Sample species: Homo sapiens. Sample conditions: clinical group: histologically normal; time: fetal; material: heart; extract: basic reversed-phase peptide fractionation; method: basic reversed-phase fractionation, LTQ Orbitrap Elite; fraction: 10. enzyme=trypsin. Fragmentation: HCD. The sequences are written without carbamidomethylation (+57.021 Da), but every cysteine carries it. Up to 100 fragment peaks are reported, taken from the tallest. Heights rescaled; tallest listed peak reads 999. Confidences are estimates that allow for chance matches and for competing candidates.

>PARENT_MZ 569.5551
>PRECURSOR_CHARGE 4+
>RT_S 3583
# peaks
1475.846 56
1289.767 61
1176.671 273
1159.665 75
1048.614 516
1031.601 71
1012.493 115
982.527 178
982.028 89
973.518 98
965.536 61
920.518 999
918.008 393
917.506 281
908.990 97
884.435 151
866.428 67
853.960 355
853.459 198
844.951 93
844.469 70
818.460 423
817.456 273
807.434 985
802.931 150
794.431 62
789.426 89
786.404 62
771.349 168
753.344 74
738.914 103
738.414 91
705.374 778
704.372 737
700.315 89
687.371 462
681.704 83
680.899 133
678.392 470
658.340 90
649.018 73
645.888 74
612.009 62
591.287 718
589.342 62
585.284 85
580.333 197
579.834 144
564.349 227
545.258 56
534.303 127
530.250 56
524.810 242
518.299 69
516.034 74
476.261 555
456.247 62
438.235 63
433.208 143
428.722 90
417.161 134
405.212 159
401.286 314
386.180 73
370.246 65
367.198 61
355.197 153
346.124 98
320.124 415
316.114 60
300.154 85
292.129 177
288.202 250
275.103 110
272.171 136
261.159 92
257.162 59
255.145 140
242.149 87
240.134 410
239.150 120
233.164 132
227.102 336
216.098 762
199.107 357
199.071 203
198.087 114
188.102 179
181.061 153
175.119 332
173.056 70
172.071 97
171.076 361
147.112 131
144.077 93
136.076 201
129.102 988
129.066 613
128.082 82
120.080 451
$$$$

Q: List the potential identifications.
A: TNPEKTEDALQKIENYLLR (confident)

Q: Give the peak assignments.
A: y1+ = 175.12 | y2+ = 288.20 | y3+ = 401.29 | y4+ = 564.35 | y5+ = 678.39 | y6+ = 807.43 | y7+ = 920.52 | y8+ = 1048.61 | y8++ = 524.81 | y9+ = 1176.67 | y11++ = 680.90 | y12++ = 738.41 | y13++ = 802.93 | y14++ = 853.46 | y15++ = 917.51 | y15+++ = 612.01 | y16++ = 982.03 | y17+++ = 687.37 | b2+ = 216.10 | y6-H2O+ = 789.43 | y9-H2O++ = 579.83 | y14-NH3++ = 844.95 | y15-NH3++ = 908.99 | y16-NH3++ = 973.52 | b2-H2O+ = 198.09 | b2-NH3+ = 199.07 | a2+ = 188.10 | int(DAL) = 300.15 | int(EDA) = 316.11 | int(TED) = 346.12 | int(PEK) = 355.20 | int(LQK) = 370.25 | int(TEDA) = 417.16 | int(PEKT) = 456.25 | int(PEKTE) = 585.28 | int(PEKTED) = 700.32 | immonium Y = 136.08 | y9-H2O++ isotope = 580.33 | y12++ isotope = 738.91 | y14++ isotope = 853.96 | y15++ isotope = 918.01 | y16++ isotope = 982.53

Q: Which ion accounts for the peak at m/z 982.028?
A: m/z 982.028 is identified as y16++, representing the last 16 residues (EKTEDALQKIENYLLR), charge 2+.